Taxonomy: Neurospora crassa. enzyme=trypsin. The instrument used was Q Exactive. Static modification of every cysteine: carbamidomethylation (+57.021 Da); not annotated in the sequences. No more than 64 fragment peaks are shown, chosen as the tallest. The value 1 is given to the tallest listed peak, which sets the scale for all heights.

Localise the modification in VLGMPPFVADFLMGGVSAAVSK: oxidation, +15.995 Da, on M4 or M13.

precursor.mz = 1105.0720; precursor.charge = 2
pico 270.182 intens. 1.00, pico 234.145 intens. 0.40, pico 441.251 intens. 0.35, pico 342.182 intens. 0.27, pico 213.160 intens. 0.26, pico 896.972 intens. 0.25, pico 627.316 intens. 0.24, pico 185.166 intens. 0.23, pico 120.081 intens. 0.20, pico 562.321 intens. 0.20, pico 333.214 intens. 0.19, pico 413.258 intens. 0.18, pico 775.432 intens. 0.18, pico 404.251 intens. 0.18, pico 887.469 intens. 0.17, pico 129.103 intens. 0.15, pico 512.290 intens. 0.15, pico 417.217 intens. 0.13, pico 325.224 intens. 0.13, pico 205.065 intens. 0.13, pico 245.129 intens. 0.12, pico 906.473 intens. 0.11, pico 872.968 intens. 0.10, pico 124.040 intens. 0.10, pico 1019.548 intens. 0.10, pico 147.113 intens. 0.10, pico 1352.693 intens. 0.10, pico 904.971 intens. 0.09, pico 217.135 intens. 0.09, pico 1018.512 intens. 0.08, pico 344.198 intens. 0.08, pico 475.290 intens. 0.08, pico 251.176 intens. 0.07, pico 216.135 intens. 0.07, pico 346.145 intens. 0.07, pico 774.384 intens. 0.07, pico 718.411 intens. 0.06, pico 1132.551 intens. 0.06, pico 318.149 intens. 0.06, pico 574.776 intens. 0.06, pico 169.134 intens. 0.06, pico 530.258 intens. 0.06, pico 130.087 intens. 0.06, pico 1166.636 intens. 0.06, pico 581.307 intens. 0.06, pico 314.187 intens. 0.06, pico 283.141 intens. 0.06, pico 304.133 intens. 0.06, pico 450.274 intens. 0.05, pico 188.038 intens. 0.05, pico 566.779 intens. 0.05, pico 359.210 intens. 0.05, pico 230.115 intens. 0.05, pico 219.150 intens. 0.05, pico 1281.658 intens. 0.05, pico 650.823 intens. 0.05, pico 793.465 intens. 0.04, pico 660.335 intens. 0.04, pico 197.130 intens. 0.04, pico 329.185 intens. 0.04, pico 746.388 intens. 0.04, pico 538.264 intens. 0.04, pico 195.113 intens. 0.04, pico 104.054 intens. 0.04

Site = M4; peptide = VLGM(ox)PPFVADFLMGGVSAAVSK. The ion evidence from b4 at 417.217, y18²⁺ at 896.972 and y10 at 906.473 matches a modified M4 and not a modification on M13.

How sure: 0.99
Peak labels: 147.113 is y1, 234.145 is y2, 333.214 is y3, 404.251 is y4, 475.290 is y5, 562.321 is y6, 718.411 is y8, 775.432 is y9, 906.473 is y10, 1166.636 is y12, 1281.658 is y13, 1352.693 is y14, 896.972 is y18²⁺, 213.160 is b2, 270.182 is b3, 417.217 is b4, 129.103 is y1-H2O, 130.087 is y1-NH3, 216.135 is y2-H2O, 450.274 is b5-CH4SO, 793.465 is b8-CH4SO, 185.166 is a2, 195.113 is internal PP, 205.065 is internal GM(ox), 217.135 is internal PF-CO, 230.115 is internal SAA, 245.129 is internal PF, 318.149 is internal LGM(ox), 329.185 is internal VSAA, 342.182 is internal PPF, 344.198 is internal PFV, 441.251 is internal PPFV, 512.290 is internal PPFVA, 530.258 is internal PFVAD, 627.316 is internal PPFVAD, 104.054 is immonium M, 120.081 is immonium F